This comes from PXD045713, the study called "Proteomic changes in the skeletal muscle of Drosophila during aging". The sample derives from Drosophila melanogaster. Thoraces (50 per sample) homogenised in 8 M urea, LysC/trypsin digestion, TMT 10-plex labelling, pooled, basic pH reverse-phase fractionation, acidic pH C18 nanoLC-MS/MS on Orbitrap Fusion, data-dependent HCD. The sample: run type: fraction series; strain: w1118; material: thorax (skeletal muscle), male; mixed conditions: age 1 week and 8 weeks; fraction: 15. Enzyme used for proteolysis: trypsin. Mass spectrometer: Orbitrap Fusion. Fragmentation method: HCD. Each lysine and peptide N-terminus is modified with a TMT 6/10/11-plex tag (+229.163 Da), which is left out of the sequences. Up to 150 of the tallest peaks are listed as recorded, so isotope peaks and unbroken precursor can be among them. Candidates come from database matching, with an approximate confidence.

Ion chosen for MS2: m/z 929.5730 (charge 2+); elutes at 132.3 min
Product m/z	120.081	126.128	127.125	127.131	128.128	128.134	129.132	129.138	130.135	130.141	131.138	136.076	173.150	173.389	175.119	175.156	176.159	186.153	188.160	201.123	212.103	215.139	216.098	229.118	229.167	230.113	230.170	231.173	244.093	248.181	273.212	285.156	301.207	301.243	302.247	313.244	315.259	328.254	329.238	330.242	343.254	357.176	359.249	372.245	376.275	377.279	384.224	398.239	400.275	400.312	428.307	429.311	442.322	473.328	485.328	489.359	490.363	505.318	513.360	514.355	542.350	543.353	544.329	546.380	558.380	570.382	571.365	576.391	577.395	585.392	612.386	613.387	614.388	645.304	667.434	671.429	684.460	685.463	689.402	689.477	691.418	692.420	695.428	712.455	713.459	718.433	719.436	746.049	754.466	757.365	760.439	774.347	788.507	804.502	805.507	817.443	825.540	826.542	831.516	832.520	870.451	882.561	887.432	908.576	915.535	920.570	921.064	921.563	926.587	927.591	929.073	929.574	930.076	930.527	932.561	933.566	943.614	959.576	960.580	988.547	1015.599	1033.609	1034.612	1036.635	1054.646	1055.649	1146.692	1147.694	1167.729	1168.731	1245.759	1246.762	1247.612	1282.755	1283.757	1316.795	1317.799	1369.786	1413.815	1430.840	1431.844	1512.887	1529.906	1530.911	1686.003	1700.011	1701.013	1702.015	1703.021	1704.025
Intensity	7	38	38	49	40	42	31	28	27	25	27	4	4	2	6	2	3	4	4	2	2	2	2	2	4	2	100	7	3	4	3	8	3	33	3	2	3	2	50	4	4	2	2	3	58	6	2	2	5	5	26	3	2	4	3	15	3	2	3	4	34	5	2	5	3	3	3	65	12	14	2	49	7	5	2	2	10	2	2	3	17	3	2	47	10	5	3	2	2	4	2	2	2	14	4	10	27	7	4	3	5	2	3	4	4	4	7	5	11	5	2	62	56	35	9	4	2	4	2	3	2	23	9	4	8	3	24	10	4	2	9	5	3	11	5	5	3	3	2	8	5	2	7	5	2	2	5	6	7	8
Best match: VVNAVLTQLDSLK (confident, 99%)
Modifications: only the fixed ones | Calculated monoisotopic mass: 1857.1341 Da | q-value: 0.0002 | Species: Drosophila melanogaster | Order not shown by the fragments: none
Peak annotations: 126.128 = tag reporter, 127.125 = tag reporter, 127.131 = tag reporter, 128.128 = tag reporter, 128.134 = tag reporter, 129.132 = tag reporter, 129.138 = tag reporter, 130.135 = tag reporter, 130.141 = tag reporter, 131.138 = tag reporter, 201.123 = internal-SL, 212.103 = internal-TQ-H2O, 215.139 = internal-LT, 229.118 = internal-LD, 230.113 = internal-TQ, 230.170 = cleaved tag, 231.173 = cleaved tag iso1, 285.156 = internal-VNA, 301.243 = a1, 302.247 = a1 iso1, 329.238 = b1, 330.242 = b1 iso1, 357.176 = internal-QLD, 359.249 = y1-NH3, 376.275 = y1, 377.279 = y1 iso1, 384.224 = internal-VNAV, 398.239 = internal-NAVL, 400.312 = a2, 428.307 = b2, 429.311 = b2 iso1, 489.359 = y2, 490.363 = y2 iso1, 514.355 = a3, 542.350 = b3, 543.353 = b3 iso1, 558.380 = y3-H2O, 576.391 = y3, 577.395 = y3 iso1, 585.392 = a4, 613.387 = b4, 614.388 = b4 iso1, 684.460 = a5, 685.463 = a5 iso1, 691.418 = y4, 692.420 = y4 iso1, 695.428 = b5-NH3, 712.455 = b5, 713.459 = b5 iso1, 804.502 = y5, 805.507 = y5 iso1, 825.540 = b6, 826.542 = b6 iso1, 908.576 = b7-H2O, 915.535 = y6-NH3, 920.570 = precursor-H2O++, 921.064 = precursor-NH3++, 921.563 = precursor-NH3++ iso1, 926.587 = b7, 927.591 = b7 iso1, 929.574 = precursor++, 930.076 = precursor++ iso1, 932.561 = y6, 933.566 = y6 iso1, 1015.599 = y7-H2O, 1033.609 = y7, 1034.612 = y7 iso1, 1036.635 = b8-H2O, 1054.646 = b8, 1055.649 = b8 iso1, 1146.692 = y8, 1147.694 = y8 iso1, 1167.729 = b9, 1168.731 = b9 iso1, 1245.759 = y9, 1246.762 = y9 iso1, 1282.755 = b10, 1283.757 = b10 iso1, 1316.795 = y10, 1317.799 = y10 iso1, 1369.786 = b11, 1413.815 = y11-NH3, 1430.840 = y11, 1431.844 = y11 iso1, 1512.887 = y12-NH3, 1529.906 = y12, 1530.911 = y12 iso1